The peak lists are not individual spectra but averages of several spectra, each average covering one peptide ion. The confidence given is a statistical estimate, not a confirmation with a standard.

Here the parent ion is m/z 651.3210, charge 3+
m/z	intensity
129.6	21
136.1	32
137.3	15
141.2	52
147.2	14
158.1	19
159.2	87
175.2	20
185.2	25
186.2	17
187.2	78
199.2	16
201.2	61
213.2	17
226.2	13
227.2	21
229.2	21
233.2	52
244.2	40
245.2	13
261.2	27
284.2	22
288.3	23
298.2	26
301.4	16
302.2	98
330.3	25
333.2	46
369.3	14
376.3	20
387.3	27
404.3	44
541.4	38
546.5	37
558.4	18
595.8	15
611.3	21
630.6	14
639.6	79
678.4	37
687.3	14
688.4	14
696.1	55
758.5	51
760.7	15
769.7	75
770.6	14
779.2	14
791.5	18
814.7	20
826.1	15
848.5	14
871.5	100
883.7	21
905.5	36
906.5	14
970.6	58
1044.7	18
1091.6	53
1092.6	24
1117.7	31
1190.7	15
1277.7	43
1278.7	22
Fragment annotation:
* 147.2 = y1
* 159.2 = W immonium
* 187.2 = b2
* 226.2 = y2-18
* 227.2 = y2-17
* 244.2 = y2
* 284.2 = b3-18
* 302.2 = b3
* 387.3 = a4 or y3-17
* 404.3 = y3
* 541.4 = y4
* 546.5 = y8^2
* 595.8 = y9^2
* 630.6 = y10-18^2
* 639.6 = y10^2
* 678.4 = y5
* 696.1 = y11^2
* 760.7 = y12-18^2
* 769.7 = y12^2
* 791.5 = y6
* 826.1 = y13^2
* 883.7 = y14^2
* 905.5 = y7
* 906.5 = y7+i
* 1091.6 = y8
* 1092.6 = y8+i
* 1190.7 = y9
* 1277.7 = y10
* 1278.7 = y10+i
Shortlist: {"GEDIFISVWNLHHC[Carbamidomethyl]PK": "secure, 99%"}
Modified residues: carbamidomethylation on C14 | Chemical formula: C89H130N24O24S | Calculated monoisotopic mass: 1950.9411 Da | Explained intensity: 53% | Order taken from the database: G1-E2

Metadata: Organism(s): Zea mays. Fragmentation | HCD. MS2 resolution: low (0.5 m/z tolerance).